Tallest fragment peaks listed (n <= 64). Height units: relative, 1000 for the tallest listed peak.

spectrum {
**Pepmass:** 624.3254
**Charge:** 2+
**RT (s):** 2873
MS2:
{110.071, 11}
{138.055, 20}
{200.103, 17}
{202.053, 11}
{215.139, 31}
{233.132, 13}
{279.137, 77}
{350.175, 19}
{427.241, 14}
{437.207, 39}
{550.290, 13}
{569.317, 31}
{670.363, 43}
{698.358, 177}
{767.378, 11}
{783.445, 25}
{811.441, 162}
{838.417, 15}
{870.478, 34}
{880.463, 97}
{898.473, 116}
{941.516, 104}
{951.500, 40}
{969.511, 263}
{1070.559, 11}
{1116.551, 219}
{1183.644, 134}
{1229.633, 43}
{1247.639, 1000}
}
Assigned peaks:
mz,ion
200.103,b2
215.139,y2-CH4SO
279.137,y2
350.175,y3
427.241,b4
437.207,y4
550.290,y5
569.317,b6
670.363,a7
698.358,b7
783.445,a8
811.441,b8
870.478,a9
880.463,b9-H2O
898.473,b9
941.516,a10
951.500,b10-H2O
969.511,b10
1116.551,b11
1247.639,precursor
Possible identities: {"AQARAAEISAM[Oxidation]L": "very strong, 99%"}
Mass error: +1.8 ppm
Share of listed intensity explained: 90%
Bond coverage: 8 of 11
Precursor neutral mass: 1246.636 Da

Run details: Material from Homo sapiens was analysed. Sample details: run type: fraction series; strain: SK-N-MC expressing HLA-A*02:01; material: cells; health: Ewing sarcoma; treatment: untreated; extract: HLA class I peptides (bb7.2 immunoprecipitation); fraction: 2. Which protease was used? None; the peptides were measured undigested. The data come from Orbitrap Fusion.